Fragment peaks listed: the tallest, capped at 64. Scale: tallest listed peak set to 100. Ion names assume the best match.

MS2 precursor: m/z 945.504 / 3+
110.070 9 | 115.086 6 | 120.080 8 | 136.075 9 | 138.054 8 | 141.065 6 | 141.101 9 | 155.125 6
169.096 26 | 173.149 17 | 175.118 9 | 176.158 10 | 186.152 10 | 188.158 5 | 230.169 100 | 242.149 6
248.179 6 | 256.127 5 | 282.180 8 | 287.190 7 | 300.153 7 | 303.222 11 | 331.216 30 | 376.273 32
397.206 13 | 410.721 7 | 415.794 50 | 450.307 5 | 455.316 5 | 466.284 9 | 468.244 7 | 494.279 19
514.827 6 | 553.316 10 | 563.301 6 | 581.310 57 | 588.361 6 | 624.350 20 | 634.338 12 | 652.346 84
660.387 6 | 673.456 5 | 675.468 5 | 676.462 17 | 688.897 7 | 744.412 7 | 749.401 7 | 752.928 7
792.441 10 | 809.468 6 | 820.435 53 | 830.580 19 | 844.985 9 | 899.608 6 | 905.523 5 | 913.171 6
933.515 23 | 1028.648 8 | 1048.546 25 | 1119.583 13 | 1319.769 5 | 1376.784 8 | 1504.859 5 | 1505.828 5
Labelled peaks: 376.27: y1 +K[TMT6plex]; 830.58: y3 +PK[TMT6plex]; 415.79: y3^2; 331.22: b1 +[TMT6plex]-T; 494.28: b2 +Y; 581.31: b3 +S; 652.35: b4 +A; 749.40: b5 +P; 820.44: b6 +A; 933.52: b7 +I; 1048.55: b8 +N[Deamidated]; 1119.58: b9 +A; 899.61: y4-18; 450.31: y4-18^2; 1028.65: y5-18; 514.83: y5-18^2; 588.36: y6-18^2; 1319.77: y8-98; 660.39: y8-98^2; 1376.78: y9-98; 688.90: y9-98^2; 752.93: y10-98^2; 809.47: y11-98^2; 844.99: y12-98^2; 563.30: b3-18; 634.34: b4-18; 303.22: a1; 466.28: a2; 553.32: a3; 624.35: a4; 792.44: a6; 905.52: a7; 141.10: int(AP-28); 169.10: int(AP); 242.15: int(IQ); 256.13: int(SAP); 282.18: int(PAI); 300.15: int(AIN[Deamidated]); 397.21: int(PAIN[Deamidated]); 455.32: int(PK[TMT6plex]); 468.24: int(PAIN[Deamidated]A); 120.08: imm F; 136.08: imm Y; 230.17: tag ion
Peptide: [TMT6plex]-TYSAPAIN[Deamidated]AIQGGS[Phospho]FESPK[TMT6plex]K[TMT6plex]
Conf.: 50%
Alternative assignments: [TMT6plex]-TYSAPAINAIQGGSFES[Phospho]PK[TMT6plex]K[TMT6plex] as its M+1 isotope, probability 40%
Protein match: Oxysterol-binding protein-related protein 3 (OSBPL3, Q9H4L5)
Organism: Homo sapiens
Measured neutral mass: 2833.490 Da

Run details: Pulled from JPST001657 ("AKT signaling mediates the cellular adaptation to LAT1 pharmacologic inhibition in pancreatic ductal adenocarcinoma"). Source organism: Homo sapiens. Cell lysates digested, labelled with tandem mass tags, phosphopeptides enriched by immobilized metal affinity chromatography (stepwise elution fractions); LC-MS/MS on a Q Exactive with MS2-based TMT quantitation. The digestion used trypsin. Tandem mass spectra were obtained on Q Exactive.